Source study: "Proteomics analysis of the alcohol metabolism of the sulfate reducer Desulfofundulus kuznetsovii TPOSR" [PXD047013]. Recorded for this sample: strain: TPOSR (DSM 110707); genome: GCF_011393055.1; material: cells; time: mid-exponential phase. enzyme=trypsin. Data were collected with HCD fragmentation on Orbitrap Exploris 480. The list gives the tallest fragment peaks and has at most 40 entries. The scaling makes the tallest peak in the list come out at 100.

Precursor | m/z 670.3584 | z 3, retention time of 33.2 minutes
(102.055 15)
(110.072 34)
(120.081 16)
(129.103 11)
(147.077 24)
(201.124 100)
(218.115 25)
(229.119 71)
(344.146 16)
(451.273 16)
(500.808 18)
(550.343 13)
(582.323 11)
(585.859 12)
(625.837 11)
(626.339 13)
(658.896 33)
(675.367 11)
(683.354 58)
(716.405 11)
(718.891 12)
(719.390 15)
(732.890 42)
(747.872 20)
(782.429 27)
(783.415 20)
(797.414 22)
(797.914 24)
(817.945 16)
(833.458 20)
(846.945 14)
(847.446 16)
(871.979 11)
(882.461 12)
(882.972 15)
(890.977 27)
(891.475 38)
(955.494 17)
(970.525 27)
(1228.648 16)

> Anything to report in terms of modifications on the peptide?
No, none.

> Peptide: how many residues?
The peptide has 19 residues.

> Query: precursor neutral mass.
First m/z − 1.00728, then × 3: 2008.053 Da.

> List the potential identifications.
  VEDSFDPIRLGGIGHVVAQ, probability 0.99

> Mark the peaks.
- y1, 147.077
- y2, 218.115
- y13++, 658.896
- y14++, 716.405
- y16++, 833.458
- y17++, 890.977
- y18++, 955.494
- b2, 229.119
- b3, 344.146
- b15++, 797.414
- b16++, 846.945
- y17-NH3++, 882.461
- a2, 201.124
- Imm-E, 102.055
- Imm-H, 110.072
- Imm-F, 120.081
- b15++ 13C, 797.914
- b16++ 13C, 847.446
- y17++ 13C, 891.475